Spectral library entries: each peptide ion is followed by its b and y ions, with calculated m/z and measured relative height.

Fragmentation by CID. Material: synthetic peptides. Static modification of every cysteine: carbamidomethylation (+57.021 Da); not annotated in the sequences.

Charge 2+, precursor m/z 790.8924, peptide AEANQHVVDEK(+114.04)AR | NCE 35
246.156	20	y2
386.167	40	b4
416.220	10	y6(2+)
425.214	20	b8(2+)
488.294	220	y3
514.226	50	b5
534.283	80	y8(2+)
617.337	999	y4
651.284	310	b6
655.334	170	y10(2+)
668.318	10	b11(2+)
690.853	849	y11(2+)
703.837	10	b12(2+)
732.363	539	y5
750.353	579	b7
755.374	80	y12(2+)
831.432	989	y6
849.421	230	b8
930.500	579	y7
964.448	589	b9
1067.559	629	y8
1093.491	130	b10
1195.618	60	y9
1309.661	20	y10
1335.629	20	b11
1380.698	10	y11
1406.666	60	b12

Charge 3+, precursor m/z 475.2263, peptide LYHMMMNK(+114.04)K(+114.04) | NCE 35
252.150	30	y2(2+)
261.156	280	y1
277.155	40	b2
309.172	60	y3(2+)
338.651	40	b5(2+)
374.692	60	y4(2+)
404.171	80	b6(2+)
414.214	110	b3
440.212	60	y5(2+)
461.193	70	b7(2+)
503.294	250	y2
505.733	50	y6(2+)
545.254	90	b4
574.262	300	y7(2+)
582.262	440	b8(2+)
617.337	280	y3
655.794	999	y8(2+)
676.295	150	b5
748.377	50	y4
807.335	70	b6
921.378	20	b7

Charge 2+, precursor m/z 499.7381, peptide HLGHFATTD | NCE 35
223.119	145	b4(2+)
235.092	419	y2
251.150	338	b2
296.653	274	b5(2+)
308.172	32	b3
332.172	725	b6(2+)
336.140	258	y3
346.156	16	y6(2+)
374.667	48	y7(2+)
382.696	725	b7(2+)
407.177	97	y4
431.209	48	y8(2+)
433.219	564	b8(2+)
445.231	403	b4
554.246	177	y5
592.299	435	b5
663.336	999	b6
691.305	48	y6
748.326	387	y7
764.384	500	b7
861.410	177	y8
865.432	32	b8

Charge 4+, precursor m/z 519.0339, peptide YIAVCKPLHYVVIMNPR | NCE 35
259.131	20	y4(2+)
272.172	40	y2
277.155	70	b2
315.673	20	y5(2+)
365.207	10	y6(2+)
386.215	110	y3
415.886	20	b10(3+)
448.909	90	b11(3+)
473.265	30	b8(2+)
481.932	80	b12(3+)
541.794	10	b9(2+)
542.958	10	y13(3+)
575.981	30	y14(3+)
599.660	999	y15(3+)
623.326	30	b10(2+)
630.339	80	y5
637.355	70	y16(3+)
669.871	20	y11(2+)
672.860	80	b11(2+)
722.394	310	b12(2+)
729.408	70	y6
778.937	210	b13(2+)
844.457	20	b14(2+)

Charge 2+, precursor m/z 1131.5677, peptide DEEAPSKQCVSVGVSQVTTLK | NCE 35
462.292	87	y4
516.308	87	y10(2+)
561.361	87	y5
665.801	87	b12(2+)
694.312	87	b13(2+)
753.403	87	y14(2+)
757.336	87	b7
776.451	478	y7
787.362	87	b15(2+)
817.451	87	y15(2+)
860.967	43	y16(2+)
875.520	130	y8
885.395	87	b8
900.925	217	b17(2+)
909.493	999	y17(2+)
932.541	956	y9
945.012	695	y18(2+)
1009.533	87	y19(2+)
1031.609	304	y10
1045.426	174	b9
1074.054	739	y20(2+)
1118.642	652	y11
1144.494	87	b10
1217.710	174	y12
1231.526	174	b11
1330.594	261	b12
1377.741	652	y13
1486.684	130	b14
1505.799	261	y14
1573.716	43	b15
1701.775	43	b16
1720.926	43	y16
1800.843	87	b17
1817.979	174	y17
1901.891	43	b18